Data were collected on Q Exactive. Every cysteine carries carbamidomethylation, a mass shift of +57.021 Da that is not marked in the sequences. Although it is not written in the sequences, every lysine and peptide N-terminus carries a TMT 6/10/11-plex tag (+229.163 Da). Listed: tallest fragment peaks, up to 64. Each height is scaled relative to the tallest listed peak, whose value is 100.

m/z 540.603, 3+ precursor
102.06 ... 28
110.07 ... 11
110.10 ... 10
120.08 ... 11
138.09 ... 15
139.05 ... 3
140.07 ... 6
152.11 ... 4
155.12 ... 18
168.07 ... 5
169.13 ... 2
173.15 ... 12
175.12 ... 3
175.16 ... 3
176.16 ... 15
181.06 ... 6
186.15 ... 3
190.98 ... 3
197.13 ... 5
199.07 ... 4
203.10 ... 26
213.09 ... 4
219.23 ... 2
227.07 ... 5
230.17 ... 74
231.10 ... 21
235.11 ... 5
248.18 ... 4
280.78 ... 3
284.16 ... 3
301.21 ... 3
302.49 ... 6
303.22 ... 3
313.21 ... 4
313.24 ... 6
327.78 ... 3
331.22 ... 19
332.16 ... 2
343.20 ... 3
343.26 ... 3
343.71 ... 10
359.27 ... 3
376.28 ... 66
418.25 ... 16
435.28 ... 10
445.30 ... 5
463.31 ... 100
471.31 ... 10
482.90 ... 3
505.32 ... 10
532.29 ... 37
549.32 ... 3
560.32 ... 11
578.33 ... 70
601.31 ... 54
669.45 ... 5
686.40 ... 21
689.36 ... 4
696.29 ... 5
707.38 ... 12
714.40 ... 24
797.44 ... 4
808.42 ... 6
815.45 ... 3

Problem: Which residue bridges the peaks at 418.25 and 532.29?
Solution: The match is asparagine (N): gap 114.04, residue mass 114.04.

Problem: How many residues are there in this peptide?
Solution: 10 residues in total.

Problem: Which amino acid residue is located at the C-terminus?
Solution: Residue: lysine (K).

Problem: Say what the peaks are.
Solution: 376.28 [y1 +K], 463.31 [y2 +S], 578.33 [y3 +D], 707.38 [y4 +E], 808.42 [y5 +T], 331.22 [b1 +T], 418.25 [b2 +S], 532.29 [b3 +N], 445.30 [y2-H2O], 560.32 [y3-H2O], 689.36 [y4-H2O], 601.31 [b4-H3PO4], 714.40 [b5-H3PO4], 815.45 [b6-H3PO4], 303.22 [a1], 203.10 [TE-CO internal], 213.09 [TE-H2O internal], 231.10 [TE internal], 102.06 [E immonium], 230.17 [tag ion]

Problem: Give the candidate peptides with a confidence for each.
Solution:
1. TSNS(+79.97)LTEDSK	high

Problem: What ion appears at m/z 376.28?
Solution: m/z 376.28 = y1; the last residue (K), charge 1+.